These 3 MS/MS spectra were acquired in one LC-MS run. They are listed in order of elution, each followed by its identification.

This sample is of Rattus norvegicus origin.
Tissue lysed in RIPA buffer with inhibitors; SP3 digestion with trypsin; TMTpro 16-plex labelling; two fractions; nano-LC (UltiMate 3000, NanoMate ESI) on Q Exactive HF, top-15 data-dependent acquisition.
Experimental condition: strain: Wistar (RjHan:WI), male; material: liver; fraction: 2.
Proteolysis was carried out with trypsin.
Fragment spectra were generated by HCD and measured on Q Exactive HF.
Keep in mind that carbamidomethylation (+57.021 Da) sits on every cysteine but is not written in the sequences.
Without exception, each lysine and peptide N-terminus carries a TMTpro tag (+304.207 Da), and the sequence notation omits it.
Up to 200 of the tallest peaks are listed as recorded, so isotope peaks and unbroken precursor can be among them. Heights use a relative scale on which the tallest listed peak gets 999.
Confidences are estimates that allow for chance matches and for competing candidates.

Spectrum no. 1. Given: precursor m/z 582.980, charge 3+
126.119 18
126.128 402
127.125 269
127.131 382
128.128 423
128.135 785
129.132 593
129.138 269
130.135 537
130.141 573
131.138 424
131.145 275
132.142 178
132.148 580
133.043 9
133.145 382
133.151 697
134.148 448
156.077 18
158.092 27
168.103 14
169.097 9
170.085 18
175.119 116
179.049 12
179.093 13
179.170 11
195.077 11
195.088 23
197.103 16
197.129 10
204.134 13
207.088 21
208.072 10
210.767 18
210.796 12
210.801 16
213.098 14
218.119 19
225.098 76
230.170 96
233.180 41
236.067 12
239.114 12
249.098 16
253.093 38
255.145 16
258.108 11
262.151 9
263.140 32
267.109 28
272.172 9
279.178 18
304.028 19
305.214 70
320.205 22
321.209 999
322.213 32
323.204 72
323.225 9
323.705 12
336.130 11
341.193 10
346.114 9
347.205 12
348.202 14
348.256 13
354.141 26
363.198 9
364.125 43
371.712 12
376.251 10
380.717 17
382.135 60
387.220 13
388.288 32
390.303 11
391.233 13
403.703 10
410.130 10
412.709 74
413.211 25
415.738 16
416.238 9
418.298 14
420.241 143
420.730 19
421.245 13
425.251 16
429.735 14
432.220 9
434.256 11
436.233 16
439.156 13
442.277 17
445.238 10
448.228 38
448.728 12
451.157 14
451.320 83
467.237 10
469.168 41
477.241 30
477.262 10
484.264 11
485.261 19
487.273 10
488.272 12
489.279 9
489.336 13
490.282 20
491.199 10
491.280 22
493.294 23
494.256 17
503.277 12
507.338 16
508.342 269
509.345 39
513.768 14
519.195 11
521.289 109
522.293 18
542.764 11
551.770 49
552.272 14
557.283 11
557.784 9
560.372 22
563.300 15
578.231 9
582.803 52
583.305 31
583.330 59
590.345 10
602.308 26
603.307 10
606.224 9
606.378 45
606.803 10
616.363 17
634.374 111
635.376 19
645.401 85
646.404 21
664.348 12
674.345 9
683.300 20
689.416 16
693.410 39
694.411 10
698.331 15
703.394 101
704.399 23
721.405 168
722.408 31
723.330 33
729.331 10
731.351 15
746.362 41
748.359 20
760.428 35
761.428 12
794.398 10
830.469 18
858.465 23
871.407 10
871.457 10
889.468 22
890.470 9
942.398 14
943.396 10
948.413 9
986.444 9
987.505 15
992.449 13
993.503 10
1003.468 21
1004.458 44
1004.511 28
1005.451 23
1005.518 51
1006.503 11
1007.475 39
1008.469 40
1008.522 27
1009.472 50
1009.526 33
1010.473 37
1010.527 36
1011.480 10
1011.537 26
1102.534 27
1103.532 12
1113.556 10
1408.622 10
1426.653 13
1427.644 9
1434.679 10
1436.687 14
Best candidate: DTLSHEDHGK
Confidence: 0.99
Modifications: only the fixed ones; Intensity explained: 73%; Precursor neutral mass: 1745.918 Da
Peak annotations: 451.32 (y1 +K), 508.34 (y2 +G), 645.40 (y3 +H), 323.20 (y3^2), 760.43 (y4 +D), 380.72 (y4^2), 889.47 (y5 +E), 445.24 (y5^2), 513.77 (y6^2 +H), 1113.56 (y7 +S), 557.28 (y7^2), 664.35 (y9^2 +TL), 420.24 (b1 +D), 521.29 (b2 +T), 634.37 (b3 +L), 721.41 (b4 +S), 858.47 (b5 +H), 429.74 (b5^2), 987.51 (b6 +E), 494.26 (b6^2), 1102.53 (b7 +D), 551.77 (b7^2), 371.71 (y4-18^2), 871.46 (y5-18), 436.23 (y5-18^2), 1008.52 (y6-18), 503.28 (b2-18), 616.36 (b3-18), 703.39 (b4-18), 420.73 (b5-18^2), 542.76 (b7-18^2), 493.29 (a2), 606.38 (a3), 693.41 (a4), 830.47 (a5), 336.13 (int SHE-18), 354.14 (int SHE), 364.13 (int HED-18), 382.14 (int HED), 439.16 (int EDHG), 469.17 (int SHED), 519.20 (int HEDH), 305.21 (cleaved tag), 126.12 (reporter), 126.13 (reporter), 127.13 (reporter), 127.13 (reporter), 128.13 (reporter), 128.14 (reporter), 129.13 (reporter), 129.14 (reporter), 130.14 (reporter), 130.14 (reporter), 131.14 (reporter), 131.15 (reporter), 132.14 (reporter), 132.15 (reporter), 133.15 (reporter), 133.15 (reporter), 134.15 (reporter), 323.71 (y3^2+i), 421.25 (b1+i), 509.35 (y2+i), 522.29 (b2+i), 552.27 (b7^2+i), 557.78 (y7^2+i), 635.38 (b3+i), 646.40 (y3+i), 694.41 (a4+i), 704.40 (b4-18+i), 722.41 (b4+i), 761.43 (y4+i), 890.47 (y5+i), 1009.53 (y6-18+i), 1010.53 (y6-18+2i), 1011.54 (y6-18+3i), 1103.53 (b7+i)

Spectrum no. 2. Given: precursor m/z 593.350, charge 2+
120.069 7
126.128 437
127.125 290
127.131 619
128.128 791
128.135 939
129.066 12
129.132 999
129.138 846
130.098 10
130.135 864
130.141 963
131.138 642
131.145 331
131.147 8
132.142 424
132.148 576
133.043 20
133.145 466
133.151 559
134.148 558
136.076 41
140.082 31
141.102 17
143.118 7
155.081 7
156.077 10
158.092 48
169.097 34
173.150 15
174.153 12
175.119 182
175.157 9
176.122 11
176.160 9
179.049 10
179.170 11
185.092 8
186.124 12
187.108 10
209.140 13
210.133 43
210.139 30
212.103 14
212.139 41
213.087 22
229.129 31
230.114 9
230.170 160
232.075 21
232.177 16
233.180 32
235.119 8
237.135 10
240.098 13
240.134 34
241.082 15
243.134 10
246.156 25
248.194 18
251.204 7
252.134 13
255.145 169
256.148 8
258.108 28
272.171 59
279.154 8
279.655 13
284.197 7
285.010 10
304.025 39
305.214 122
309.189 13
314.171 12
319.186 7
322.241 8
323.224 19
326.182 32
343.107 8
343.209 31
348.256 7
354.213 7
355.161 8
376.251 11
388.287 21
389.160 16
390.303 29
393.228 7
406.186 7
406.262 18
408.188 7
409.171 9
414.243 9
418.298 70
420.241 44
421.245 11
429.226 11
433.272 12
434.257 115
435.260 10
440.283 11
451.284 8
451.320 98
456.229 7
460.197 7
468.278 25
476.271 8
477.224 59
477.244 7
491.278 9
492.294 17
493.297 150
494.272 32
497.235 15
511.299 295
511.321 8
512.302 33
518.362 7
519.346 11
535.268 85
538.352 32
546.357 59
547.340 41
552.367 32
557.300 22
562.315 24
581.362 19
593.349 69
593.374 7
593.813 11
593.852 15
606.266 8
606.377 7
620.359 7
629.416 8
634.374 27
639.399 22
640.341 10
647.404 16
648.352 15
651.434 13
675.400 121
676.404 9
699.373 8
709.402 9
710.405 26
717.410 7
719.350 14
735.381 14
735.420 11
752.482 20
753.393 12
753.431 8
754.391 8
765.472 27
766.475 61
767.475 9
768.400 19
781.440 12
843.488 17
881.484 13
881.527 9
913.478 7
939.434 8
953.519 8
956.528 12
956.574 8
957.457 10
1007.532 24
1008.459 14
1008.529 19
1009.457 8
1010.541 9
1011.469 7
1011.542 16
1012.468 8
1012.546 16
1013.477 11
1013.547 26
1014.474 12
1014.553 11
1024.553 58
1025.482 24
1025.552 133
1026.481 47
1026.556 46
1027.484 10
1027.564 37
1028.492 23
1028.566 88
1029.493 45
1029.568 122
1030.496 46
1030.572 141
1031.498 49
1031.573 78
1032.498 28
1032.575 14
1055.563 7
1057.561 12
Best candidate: LQEPAAPR
Confidence: 0.99
Modifications: only the fixed ones; Intensity explained: 76%; Precursor neutral mass: 1184.685 Da
Peak annotations: 175.12 (y1 +R), 272.17 (y2 +P), 343.21 (y3 +A), 414.24 (y4 +A), 511.30 (y5 +P), 640.34 (y6 +E), 768.40 (y7 +Q), 418.30 (b1 +L), 546.36 (b2 +Q), 675.40 (b3 +E), 843.49 (b5 +PA), 158.09 (y1-17), 255.15 (y2-17), 326.18 (y3-17), 494.27 (y5-17), 390.30 (a1), 518.36 (a2), 647.40 (a3), 593.35 (precursor^2), 240.13 (int PAA), 355.16 (int QEP), 305.21 (cleaved tag), 126.13 (reporter), 127.13 (reporter), 127.13 (reporter), 128.13 (reporter), 128.14 (reporter), 129.13 (reporter), 129.14 (reporter), 130.14 (reporter), 130.14 (reporter), 131.14 (reporter), 131.15 (reporter), 131.15 (reporter), 132.14 (reporter), 132.15 (reporter), 133.15 (reporter), 133.15 (reporter), 134.15 (reporter), 176.12 (y1+i), 256.15 (y2-17+i), 512.30 (y5+i), 593.85 (precursor^2+i), 676.40 (b3+i)
Likely also present: YIEACAR (2+), giving 246.16 (y2), 406.19 (y3), 477.22 (y4), 581.36 (b2), 606.27 (y5), 710.41 (b3), 719.35 (y6), 781.44 (b4)

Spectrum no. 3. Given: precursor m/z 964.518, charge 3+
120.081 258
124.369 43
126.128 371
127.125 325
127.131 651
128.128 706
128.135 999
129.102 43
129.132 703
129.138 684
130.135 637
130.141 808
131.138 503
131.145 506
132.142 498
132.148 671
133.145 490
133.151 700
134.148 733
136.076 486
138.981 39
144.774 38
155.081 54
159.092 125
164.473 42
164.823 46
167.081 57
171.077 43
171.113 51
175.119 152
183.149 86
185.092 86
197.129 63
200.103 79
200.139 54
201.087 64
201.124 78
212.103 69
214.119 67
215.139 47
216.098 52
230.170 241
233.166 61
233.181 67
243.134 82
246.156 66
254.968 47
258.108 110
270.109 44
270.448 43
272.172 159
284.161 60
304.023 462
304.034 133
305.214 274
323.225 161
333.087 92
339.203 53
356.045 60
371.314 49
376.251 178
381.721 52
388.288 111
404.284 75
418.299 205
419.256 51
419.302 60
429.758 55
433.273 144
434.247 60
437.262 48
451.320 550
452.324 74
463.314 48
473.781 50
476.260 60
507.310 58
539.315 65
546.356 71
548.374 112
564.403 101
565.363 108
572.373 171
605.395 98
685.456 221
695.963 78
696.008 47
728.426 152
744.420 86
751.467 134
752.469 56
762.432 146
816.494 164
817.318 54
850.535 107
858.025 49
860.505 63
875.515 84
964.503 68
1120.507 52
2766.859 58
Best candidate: APVIMGSTEDVQEFLEIYNK
Confidence: 0.90
Modifications: only the fixed ones; Intensity explained: 68%; Precursor neutral mass: 2890.532 Da
Peak annotations: 451.32 (y1 +K), 565.36 (y2 +N), 728.43 (y3 +Y), 376.25 (b1 +A), 572.37 (b3 +PV), 685.46 (b4 +I), 816.49 (b5 +M), 120.08 (immonium F), 136.08 (immonium Y), 305.21 (cleaved tag), 126.13 (reporter), 127.13 (reporter), 127.13 (reporter), 128.13 (reporter), 128.14 (reporter), 129.13 (reporter), 129.14 (reporter), 130.14 (reporter), 130.14 (reporter), 131.14 (reporter), 131.15 (reporter), 132.14 (reporter), 132.15 (reporter), 133.15 (reporter), 133.15 (reporter), 134.15 (reporter), 452.32 (y1+i)